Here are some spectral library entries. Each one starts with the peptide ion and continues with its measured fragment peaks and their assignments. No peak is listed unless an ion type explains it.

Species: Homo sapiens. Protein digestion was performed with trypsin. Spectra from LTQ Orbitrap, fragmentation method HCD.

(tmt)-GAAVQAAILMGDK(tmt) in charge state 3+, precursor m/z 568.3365
115.087,2 (int. AA-CO)
143.082,3 (int. AA)
157.134,6 (int. AI-CO)
172.108,3 (int. QA-CO)
185.129,3 (int. AI)
199.181,7 (int. IL-CO)
200.103,6 (int. QA)
227.176,3 (int. IL)
228.135,6 (int. VQ)
230.170,57 (whole tag)
256.166,2 (int. AAI)
271.141,2 (int. QAA)
287.192,3 (b1)
330.234,2 (a2)
358.230,9 (b2)
376.276,71 (y1)
401.272,4 (a3)
429.266,73 (b3)
473.296,2 (y2-H2O)
491.303,19 (y2)
500.339,7 (a4)
528.335,91 (b4)
530.317,3 (y3-H2O)
548.325,96 (y3)
628.399,5 (a5)
656.393,76 (b5)
679.365,67 (y4)
699.437,7 (a6)
727.430,58 (b6)
770.471,8 (a7)
781.438,2 (b7-NH3)
792.450,27 (y5)
798.467,100 (b7)
883.556,3 (a8)
905.534,5 (y6)
911.552,14 (b8)
Confidence: 0.99

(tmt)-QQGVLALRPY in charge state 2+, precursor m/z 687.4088
112.087,18 (imm R-NH3)
136.076,4 (imm Y)
157.133,8 (int. LA-CO)
185.128,8 (int. LA)
230.170,100 (whole tag)
270.179,3 (int. GVL)
279.134,46 (y2)
285.156,8 (int. QGV)
330.234,24 (a1)
341.216,4 (int. GVLA)
358.229,33 (b1)
398.240,3 (int. QGVL)
418.209,14 (y3-NH3)
435.235,5 (y3)
458.293,6 (a2)
486.288,15 (b2)
543.309,29 (b3)
614.383,18 (a4)
619.356,7 (y5)
625.352,3 (b4-NH3)
642.378,55 (b4)
678.896,7 (precursor-NH3^2)
727.468,4 (a5)
732.441,9 (y6)
755.462,45 (b5)
809.472,3 (b6-NH3)
831.509,4 (y7)
888.531,17 (y8)
939.581,14 (b7)
999.565,5 (y9-NH3)
1016.590,21 (y9)
1078.657,6 (b8-NH3)
Confidence: 0.99